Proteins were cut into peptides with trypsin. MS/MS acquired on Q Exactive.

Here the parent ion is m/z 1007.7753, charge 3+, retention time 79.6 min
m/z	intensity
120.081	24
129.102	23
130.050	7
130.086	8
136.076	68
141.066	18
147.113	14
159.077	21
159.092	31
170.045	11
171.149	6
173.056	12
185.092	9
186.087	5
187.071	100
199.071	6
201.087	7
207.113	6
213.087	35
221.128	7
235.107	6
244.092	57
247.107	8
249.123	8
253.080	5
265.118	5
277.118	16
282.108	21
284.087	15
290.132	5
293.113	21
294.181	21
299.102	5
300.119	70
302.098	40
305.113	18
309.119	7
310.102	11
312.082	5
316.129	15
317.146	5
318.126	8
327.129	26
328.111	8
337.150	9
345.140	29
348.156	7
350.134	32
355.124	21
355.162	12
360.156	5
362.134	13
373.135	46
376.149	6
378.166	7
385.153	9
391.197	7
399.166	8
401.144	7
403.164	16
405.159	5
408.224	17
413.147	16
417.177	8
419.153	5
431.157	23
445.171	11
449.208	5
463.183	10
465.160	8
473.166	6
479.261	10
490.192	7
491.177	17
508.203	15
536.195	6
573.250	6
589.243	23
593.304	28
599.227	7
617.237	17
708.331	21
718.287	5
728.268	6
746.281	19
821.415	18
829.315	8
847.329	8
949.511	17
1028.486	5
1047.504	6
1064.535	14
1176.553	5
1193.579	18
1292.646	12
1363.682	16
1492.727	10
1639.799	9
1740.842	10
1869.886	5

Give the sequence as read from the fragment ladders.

A precursor at m/z 1007.7753 with charge 3+ means a neutral mass of 3020.304 Da.

Here is the y series, read from the C-terminus and starting from water plus a proton (19.018):
y1 147.113: +128.095 = K
y2 294.181: +147.068 = F
y3 408.224: +114.043 = N
y4 479.261: +71.037 = A
y5 593.304: +114.043 = N
y6 708.331: +115.027 = D
y7 821.415: +113.084 = L/I
y8 949.511: +128.096 = K
y9 1064.535: +115.024 = D
y10 1193.579: +129.044 = E
y11 1292.646: +99.067 = V
y12 1363.682: +71.036 = A
y13 1492.727: +129.045 = E
y14 1639.799: +147.072 = F
y15 1740.842: +101.043 = T
y16 1869.886: +129.044 = E
From: last y ion; to: whole peptide (MH+); difference: 1151.43 = an unassigned stretch

b ladder, read from the N-terminal end, beginning with a proton (1.007):
b? 187.071: +186.064 = a gap that may be W, or A + D, or E + G (this step gives no order)
b? 244.092: +57.021 = G
b? 373.135: +129.043 = E
b? 536.195: +163.060 = Y

Given the precursor mass, the b ion at 536.195 and the y ion at 1869.886 break bonds that are 616.24 apart: an unassigned stretch

From these steps alone: [gap 186.064]GEY[gap 616.24]ETFEAVEDKLDNANFK. Read L as L or I.

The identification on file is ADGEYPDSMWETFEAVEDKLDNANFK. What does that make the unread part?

186.064 = AD (calculated 186.064)
616.24 = PDSMW (calculated 616.232)
Peptide mass: 3020.302 Da (calculated).

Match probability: 99%
Ions assigned:
| m/z | ion |
|---|---|
| 120.08 | Imm-F |
| 129.10 | y1-H2O |
| 130.09 | y1-NH3 |
| 136.08 | Imm-Y |
| 147.11 | y1 |
| 159.08 | a2 |
| 159.09 | Imm-W |
| 173.06 | int(DG) |
| 185.09 | int(PD-CO) |
| 186.09 | int(NA) |
| 187.07 | b2 |
| 201.09 | int(EA) |
| 213.09 | int(PD) |
| 221.13 | int(TF-CO) |
| 244.09 | b3 |
| 249.12 | int(TF) |
| 265.12 | int(EY-CO) |
| 277.12 | int(FE) |
| 282.11 | int(PDS-H2O) |
| 284.09 | int(DGE-H2O) |
| 290.13 | int(MW-CO) |
| 293.11 | int(EY) |
| 294.18 | y2 |
| 300.12 | int(PDS) |
| 302.10 | int(DGE) |
| 316.13 | int(WE) |
| 318.13 | int(MW) |
| 345.14 | a4 |
| 348.16 | int(FEA) |
| 350.13 | int(GEY) |
| 355.12 | b4-H2O |
| 360.16 | int(ETF-H2O) |
| 373.14 | b4 |
| 376.15 | int(YPD) |
| 378.17 | int(ETF) |
| 391.20 | y3-NH3 |
| 399.17 | int(WET-H2O) |
| 405.16 | int(SMW) |
| 408.22 | y3 |
| 417.18 | int(WET) |
| 431.16 | int(PDSM) |
| 463.18 | int(YPDS) |
| 465.16 | int(DGEY) |
| 479.26 | y4 |
| 508.20 | a5 |
| 536.20 | b5 |
| 593.30 | y5 |
| 617.24 | int(PDSMW) |
| 708.33 | y6 |
| 746.28 | int(PDSMWE) |
| 821.42 | y7 |
| 949.51 | y8 |
| 1028.49 | y17^2+ |
| 1047.50 | y9-NH3 |
| 1064.54 | y9 |
| 1176.55 | y10-NH3 |
| 1193.58 | y10 |
| 1292.65 | y11 |
| 1363.68 | y12 |
| 1492.73 | y13 |
| 1639.80 | y14 |
| 1740.84 | y15 |
| 1869.89 | y16 |